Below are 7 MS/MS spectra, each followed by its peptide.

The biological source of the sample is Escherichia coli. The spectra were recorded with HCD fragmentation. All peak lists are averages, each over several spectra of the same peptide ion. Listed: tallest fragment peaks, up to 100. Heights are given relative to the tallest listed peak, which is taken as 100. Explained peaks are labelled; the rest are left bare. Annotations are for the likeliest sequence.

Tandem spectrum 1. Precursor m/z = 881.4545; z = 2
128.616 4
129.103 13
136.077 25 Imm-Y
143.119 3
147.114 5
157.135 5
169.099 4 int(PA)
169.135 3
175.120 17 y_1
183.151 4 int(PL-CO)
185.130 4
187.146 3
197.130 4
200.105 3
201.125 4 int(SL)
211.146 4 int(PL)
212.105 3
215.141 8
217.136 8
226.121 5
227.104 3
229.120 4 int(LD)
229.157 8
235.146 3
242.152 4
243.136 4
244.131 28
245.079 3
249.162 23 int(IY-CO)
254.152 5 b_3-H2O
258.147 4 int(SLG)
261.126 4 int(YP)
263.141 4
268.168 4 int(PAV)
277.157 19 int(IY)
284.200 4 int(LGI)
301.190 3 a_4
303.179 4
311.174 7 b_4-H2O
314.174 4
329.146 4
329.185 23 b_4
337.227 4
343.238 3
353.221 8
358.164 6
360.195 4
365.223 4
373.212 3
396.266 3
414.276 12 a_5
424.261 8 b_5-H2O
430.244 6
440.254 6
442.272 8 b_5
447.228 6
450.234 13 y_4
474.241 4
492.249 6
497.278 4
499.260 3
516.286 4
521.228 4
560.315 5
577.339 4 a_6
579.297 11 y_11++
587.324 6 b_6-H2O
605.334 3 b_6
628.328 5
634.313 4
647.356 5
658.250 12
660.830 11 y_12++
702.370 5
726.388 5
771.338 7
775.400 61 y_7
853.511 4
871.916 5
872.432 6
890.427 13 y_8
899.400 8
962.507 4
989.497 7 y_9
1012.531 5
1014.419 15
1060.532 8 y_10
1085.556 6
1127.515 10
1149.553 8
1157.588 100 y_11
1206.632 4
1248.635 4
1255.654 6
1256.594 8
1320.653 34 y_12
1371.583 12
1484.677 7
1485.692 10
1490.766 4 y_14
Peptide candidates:
- ASLGIYPAVDPLDSTSR, probability 99%
Monoisotopic mass: 1760.8945 Da
Bonds covered: 10 of 16
From protein: ATP synthase subunit beta (atpD, P0ABB4)

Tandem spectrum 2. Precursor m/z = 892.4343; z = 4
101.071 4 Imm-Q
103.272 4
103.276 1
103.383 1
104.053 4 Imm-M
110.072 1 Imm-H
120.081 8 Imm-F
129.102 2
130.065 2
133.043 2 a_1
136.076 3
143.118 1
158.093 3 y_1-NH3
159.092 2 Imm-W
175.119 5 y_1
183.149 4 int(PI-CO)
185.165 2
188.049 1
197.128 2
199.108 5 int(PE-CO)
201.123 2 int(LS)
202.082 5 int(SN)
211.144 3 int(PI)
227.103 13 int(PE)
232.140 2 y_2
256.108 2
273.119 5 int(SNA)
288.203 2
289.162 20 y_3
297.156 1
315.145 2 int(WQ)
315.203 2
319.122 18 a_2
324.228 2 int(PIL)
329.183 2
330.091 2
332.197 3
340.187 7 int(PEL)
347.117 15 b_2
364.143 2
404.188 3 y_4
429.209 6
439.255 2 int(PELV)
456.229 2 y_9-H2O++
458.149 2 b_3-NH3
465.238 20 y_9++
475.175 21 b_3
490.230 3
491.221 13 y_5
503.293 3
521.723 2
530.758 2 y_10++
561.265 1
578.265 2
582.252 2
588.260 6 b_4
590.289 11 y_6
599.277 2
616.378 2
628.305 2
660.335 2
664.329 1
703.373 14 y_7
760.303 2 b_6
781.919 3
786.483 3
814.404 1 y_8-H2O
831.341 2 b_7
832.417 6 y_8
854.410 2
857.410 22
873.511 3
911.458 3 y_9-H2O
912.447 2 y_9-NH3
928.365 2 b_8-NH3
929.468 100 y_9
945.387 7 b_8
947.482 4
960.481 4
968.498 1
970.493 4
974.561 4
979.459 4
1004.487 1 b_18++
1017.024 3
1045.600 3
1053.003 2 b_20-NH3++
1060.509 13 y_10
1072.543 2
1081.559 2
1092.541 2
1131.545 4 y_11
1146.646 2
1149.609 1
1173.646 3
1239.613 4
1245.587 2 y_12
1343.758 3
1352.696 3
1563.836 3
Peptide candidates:
- C(+57.02)WQLGDANPILFIHDVGAGGLSNAMPELVSDGGR, probability 99%
Monoisotopic mass: 3565.7082 Da
Bonds covered: 19 of 33
From protein: Phosphoribosylformylglycinamidine synthase (purL, P15254)

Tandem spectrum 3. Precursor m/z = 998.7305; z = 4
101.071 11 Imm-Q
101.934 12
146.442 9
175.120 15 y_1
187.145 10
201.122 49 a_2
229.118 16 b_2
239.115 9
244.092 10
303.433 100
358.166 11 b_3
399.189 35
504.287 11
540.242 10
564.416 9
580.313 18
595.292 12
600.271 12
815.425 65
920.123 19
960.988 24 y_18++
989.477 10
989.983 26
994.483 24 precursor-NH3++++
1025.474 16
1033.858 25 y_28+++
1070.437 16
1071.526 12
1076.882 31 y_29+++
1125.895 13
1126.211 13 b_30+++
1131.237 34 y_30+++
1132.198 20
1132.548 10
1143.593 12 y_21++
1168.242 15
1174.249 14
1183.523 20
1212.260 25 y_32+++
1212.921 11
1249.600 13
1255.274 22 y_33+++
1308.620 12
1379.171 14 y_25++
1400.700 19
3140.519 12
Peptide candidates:
- DIEN(+0.98)QYETQITQIEHEVSSSGQEVQSSAKEVTQLR, probability 85%
Monoisotopic mass: 3990.8930 Da
Bonds covered: 10 of 34

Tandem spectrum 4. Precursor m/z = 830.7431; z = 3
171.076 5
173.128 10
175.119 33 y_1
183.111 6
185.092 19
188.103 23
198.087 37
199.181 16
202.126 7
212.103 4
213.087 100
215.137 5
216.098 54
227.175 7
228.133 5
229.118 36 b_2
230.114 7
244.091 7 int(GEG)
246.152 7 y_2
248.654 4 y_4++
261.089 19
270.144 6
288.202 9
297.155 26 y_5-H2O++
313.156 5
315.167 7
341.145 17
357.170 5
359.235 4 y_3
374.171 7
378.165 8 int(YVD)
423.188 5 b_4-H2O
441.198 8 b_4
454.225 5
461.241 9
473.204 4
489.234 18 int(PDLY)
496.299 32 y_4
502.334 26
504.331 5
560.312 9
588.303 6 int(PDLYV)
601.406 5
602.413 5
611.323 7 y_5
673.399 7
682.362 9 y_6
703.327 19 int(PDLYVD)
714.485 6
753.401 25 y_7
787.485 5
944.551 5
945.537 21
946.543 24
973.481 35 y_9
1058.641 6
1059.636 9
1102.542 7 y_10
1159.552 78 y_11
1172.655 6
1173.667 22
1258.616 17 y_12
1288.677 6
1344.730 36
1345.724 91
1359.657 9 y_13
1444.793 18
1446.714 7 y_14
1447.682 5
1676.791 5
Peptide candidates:
- DLPDLYVDLSTVGEGYAADHLAR, probability 99%
Monoisotopic mass: 2489.2074 Da
Bonds covered: 15 of 22
From protein: FAD:protein FMN transferase (apbE, P0AB85)

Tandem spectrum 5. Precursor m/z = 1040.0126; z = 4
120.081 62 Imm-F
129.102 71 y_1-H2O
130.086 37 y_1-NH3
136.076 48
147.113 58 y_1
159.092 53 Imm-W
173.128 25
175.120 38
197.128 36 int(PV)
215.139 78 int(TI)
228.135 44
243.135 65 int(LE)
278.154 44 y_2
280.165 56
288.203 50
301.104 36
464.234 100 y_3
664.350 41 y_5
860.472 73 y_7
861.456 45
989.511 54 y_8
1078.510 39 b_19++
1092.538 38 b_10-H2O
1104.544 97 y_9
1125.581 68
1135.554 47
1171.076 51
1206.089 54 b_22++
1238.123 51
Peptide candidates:
- DLPTISAQHFHTAVHNEEQLAALEEASLDEPVTVWMK, probability 90%
Monoisotopic mass: 4156.0212 Da
Bonds covered: 9 of 36
From protein: Alanine racemase, biosynthetic (alr, P0A6B4)

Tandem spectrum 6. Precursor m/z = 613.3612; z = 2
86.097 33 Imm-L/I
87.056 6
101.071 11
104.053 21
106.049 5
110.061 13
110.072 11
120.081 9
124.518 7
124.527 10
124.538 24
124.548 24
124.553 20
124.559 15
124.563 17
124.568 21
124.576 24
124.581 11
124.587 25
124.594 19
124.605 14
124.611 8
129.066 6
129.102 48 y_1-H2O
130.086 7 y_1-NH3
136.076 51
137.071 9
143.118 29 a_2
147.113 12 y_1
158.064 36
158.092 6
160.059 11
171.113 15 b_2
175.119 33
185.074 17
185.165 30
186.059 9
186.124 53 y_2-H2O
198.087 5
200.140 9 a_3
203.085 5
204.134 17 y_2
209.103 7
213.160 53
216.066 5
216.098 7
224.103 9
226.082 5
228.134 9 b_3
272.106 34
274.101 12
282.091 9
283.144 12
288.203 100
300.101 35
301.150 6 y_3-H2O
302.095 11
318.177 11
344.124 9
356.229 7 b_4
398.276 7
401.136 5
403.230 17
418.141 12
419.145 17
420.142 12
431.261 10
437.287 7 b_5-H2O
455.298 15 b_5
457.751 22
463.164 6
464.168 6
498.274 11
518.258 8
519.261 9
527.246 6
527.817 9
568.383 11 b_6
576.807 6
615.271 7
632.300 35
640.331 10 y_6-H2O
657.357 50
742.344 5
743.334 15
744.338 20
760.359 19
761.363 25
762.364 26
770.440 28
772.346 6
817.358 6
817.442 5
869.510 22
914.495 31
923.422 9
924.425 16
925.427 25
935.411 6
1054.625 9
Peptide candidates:
- AVGKVLPELN(+0.98)GK, probability 90%
Monoisotopic mass: 1224.7078 Da
Bonds covered: 7 of 11
From protein: Glyceraldehyde-3-phosphate dehydrogenase A (gapA, P0A9B2)

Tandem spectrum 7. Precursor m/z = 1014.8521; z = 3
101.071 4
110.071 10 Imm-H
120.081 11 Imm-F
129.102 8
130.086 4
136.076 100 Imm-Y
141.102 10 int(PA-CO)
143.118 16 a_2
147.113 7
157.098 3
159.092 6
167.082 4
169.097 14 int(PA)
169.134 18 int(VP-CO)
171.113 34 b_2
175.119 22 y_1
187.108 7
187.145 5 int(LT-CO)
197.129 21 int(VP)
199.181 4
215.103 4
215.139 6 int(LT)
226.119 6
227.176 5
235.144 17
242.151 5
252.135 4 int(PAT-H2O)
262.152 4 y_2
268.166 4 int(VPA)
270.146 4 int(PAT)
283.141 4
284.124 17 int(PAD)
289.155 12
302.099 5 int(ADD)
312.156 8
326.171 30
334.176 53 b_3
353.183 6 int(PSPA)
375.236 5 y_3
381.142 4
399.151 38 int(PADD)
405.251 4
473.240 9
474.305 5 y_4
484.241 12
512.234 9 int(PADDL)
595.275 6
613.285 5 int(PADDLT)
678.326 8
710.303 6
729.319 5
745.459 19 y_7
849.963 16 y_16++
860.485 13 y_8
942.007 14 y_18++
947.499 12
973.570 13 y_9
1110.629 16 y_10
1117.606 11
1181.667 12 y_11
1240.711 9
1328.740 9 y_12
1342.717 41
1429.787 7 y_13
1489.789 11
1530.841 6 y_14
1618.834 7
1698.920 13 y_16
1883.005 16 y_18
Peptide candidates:
- AVYVPADDLTDPSPATTFAHLDATVVLSR, probability 99%
Monoisotopic mass: 3041.5346 Da
Bonds covered: 16 of 28
From protein: ATP synthase subunit beta (atpD, P0ABB4)